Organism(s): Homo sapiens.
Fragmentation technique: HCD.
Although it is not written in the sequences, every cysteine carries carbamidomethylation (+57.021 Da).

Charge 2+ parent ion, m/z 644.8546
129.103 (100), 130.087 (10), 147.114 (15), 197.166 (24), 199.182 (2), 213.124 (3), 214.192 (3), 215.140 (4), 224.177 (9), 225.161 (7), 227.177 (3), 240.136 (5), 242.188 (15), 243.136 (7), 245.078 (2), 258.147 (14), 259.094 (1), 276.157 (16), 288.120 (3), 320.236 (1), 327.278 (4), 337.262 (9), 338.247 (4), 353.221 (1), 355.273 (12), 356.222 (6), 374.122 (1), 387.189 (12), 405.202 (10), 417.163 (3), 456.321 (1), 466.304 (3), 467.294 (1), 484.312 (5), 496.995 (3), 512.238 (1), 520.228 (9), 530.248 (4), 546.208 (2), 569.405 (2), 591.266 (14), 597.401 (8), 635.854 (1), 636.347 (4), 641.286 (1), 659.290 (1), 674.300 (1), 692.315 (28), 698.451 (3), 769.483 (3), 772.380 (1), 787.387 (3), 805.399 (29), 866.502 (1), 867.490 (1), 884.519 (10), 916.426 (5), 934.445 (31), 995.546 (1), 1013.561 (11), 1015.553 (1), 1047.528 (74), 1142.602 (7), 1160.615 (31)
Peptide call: KLLELTADEEK 99%
Monoisotopic mass: 1287.6922 Da; Mass error: +1.9 ppm; Share of listed intensity explained: 92%; Bond coverage: 10 of 10; Order not fixed by the main ion series: none
What each peak is: y1-H2O = 129.10; y1-NH3 = 130.09; y1 = 147.11; int LL-CO = 199.18; a2 = 214.19; int LT = 215.14; b2-H2O = 224.18; b2-NH3 = 225.16; int LL = 227.18; b2 = 242.19; int LE = 243.14; int DE = 245.08; y2-H2O = 258.15; int EE = 259.09; y2 = 276.16; int TAD = 288.12; a3 = 327.28; b3-H2O = 337.26; b3-NH3 = 338.25; b3 = 355.27; int LLE = 356.22; int DEE = 374.12; y3-H2O = 387.19; y3 = 405.20; int TADE = 417.16; a4 = 456.32; b4-H2O = 466.30; b4-NH3 = 467.29; b4 = 484.31; y4 = 520.23; a5 = 569.41; y5 = 591.27; b5 = 597.40; precursor-H2O^2 = 635.85; precursor-NH3^2 = 636.35; y6-H2O = 674.30; y6 = 692.32; b6 = 698.45; b7 = 769.48; y7-H2O = 787.39; y7 = 805.40; b8-H2O = 866.50; b8-NH3 = 867.49; b8 = 884.52; y8-H2O = 916.43; y8 = 934.45; b9-H2O = 995.55; b9 = 1013.56; y9 = 1047.53; b10 = 1142.60; y10 = 1160.62